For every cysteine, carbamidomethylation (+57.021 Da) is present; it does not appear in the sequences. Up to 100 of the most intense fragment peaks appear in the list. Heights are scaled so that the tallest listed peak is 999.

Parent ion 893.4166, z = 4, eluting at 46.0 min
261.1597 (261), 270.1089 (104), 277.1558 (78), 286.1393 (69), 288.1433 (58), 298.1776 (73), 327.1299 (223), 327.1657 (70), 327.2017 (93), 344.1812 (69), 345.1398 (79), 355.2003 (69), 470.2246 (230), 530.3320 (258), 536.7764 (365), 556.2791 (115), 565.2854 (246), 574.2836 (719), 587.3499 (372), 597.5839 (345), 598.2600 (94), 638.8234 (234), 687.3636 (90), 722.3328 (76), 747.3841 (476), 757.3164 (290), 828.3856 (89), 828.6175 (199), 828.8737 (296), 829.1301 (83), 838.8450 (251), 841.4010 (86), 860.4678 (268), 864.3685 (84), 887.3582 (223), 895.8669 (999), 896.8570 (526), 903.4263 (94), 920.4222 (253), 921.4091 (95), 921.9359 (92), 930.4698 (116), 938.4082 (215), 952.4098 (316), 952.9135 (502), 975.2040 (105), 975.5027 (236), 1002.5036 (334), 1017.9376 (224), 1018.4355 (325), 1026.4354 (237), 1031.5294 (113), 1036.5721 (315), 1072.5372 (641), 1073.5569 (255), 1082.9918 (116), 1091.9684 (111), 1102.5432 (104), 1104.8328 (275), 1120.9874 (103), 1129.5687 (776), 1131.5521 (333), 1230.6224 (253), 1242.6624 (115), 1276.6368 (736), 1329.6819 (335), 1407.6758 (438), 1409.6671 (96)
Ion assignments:
| m/z | ion |
|---|---|
| 261.1597 | b2 |
| 270.1089 | int. GPD |
| 286.1393 | int. GLD |
| 355.2003 | int. PSGL |
| 470.2246 | int. PSGLD |
| 530.3320 | y5 |
| 536.7764 | y10++ |
| 556.2791 | y11-H2O++ |
| 565.2854 | y11++ |
| 587.3499 | y6 |
| 638.8234 | y12++ |
| 747.3841 | y7 |
| 841.4010 | b8-NH3 |
| 860.4678 | y8 |
| 975.5027 | y9 |
| 1072.5372 | y10 |
| 1129.5687 | y11 |
| 1276.6368 | y12 |
| 1407.6758 | y13 |
Top hit: LFPSGLDQKDM[Oxidation]HGDSEYNIMFGPDICGPGTKK - 80% or LFPSGLDQKDMHGDSEYNIM[Oxidation]FGPDICGPGTKK - 5%
Too few site-determining ions to place the modification firmly.
Source protein: Calreticulin (Calr, P14211)
Protein positions: 112-143
Species: Mus musculus

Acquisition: Source organism: Mus musculus. Conditions of this sample: strain: GAN-KP gastric cancer cells; material: extracellular vesicles from conditioned medium. Protein cleavage by trypsin. The spectra were recorded on Q Exactive.